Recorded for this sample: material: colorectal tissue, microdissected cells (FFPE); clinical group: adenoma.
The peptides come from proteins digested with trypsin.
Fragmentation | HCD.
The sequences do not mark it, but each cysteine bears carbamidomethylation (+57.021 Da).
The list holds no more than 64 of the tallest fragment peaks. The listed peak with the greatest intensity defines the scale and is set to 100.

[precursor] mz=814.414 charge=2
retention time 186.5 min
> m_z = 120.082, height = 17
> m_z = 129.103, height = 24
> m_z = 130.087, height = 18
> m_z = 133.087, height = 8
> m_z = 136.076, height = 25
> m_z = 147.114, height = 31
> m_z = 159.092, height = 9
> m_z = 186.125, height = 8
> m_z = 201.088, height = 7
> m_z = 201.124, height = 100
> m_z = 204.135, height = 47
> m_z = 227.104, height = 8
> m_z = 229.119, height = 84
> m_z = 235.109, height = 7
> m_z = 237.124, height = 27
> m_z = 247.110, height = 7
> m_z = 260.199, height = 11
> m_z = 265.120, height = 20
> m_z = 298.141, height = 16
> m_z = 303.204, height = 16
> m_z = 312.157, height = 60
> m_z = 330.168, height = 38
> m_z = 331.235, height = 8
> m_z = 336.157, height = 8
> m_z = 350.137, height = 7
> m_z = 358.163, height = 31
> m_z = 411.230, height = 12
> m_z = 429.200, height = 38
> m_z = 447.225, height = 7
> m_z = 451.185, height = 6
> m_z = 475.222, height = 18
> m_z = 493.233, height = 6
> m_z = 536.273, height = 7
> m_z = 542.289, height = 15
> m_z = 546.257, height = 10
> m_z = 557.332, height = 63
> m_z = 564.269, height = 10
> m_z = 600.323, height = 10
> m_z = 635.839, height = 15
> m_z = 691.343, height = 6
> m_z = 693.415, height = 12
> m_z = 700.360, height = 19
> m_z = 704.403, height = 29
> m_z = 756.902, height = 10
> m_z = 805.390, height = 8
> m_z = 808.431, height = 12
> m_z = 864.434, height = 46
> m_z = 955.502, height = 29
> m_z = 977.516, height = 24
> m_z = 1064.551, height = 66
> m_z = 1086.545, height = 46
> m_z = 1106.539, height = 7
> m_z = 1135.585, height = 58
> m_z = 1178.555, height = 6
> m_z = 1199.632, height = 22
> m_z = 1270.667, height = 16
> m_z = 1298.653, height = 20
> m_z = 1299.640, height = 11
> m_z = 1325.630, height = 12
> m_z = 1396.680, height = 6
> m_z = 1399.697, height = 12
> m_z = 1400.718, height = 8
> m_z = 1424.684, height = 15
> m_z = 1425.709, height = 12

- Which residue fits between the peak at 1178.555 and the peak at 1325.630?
  Difference 147.075, in line with phenylalanine (F) (residue mass 147.068).

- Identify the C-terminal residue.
  Lysine, i.e. K.

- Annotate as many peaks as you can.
  120.082,immonium F
129.103,y1-18
130.087,y1-17
147.114,y1
186.125,y2-18
201.088,EA internal
201.124,a2
204.135,y2
229.119,b2
235.109,SF internal
303.204,y3
330.168,a3
358.163,b3
429.200,b4
542.289,b5
600.323,y10^2+
635.839,y11^2+
693.415,y6
700.360,y12^2+
756.902,y13^2+
808.431,y7
955.502,y8
1086.545,y9
1178.555,b10
1199.632,y10
1270.667,y11
1325.630,b11
1399.697,y12
1424.684,b12

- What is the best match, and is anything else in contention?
  1. DLEALMFDRSFVGK (prob. 99%)
Probably co-isolated: DLTYASLCFPEAIK/2 at m/z 814.41, with y2 260.199, y3 331.235, b4 493.233, y5 557.332, b5 564.269, y6 704.403, y7 864.434, y8 977.516, y9 1064.551, y10 1135.585, y11 1298.653